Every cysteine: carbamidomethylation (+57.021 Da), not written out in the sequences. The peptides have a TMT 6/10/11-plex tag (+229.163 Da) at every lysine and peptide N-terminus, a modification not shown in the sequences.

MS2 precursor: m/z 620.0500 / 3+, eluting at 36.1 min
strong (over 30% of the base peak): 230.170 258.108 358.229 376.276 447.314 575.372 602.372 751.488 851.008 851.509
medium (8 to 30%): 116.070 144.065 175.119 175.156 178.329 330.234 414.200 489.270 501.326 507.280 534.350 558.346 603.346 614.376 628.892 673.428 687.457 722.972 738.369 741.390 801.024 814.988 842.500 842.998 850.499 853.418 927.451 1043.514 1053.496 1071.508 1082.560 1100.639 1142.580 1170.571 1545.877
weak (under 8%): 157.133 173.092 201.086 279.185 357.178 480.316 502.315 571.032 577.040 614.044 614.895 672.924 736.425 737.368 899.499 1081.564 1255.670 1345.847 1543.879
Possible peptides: not identified

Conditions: The sample derives from Homo sapiens. Experimental condition: material: cultured cells. Peptides were generated by digestion with trypsin. For these measurements the instrument was Orbitrap Fusion Lumos and fragmentation was done by HCD.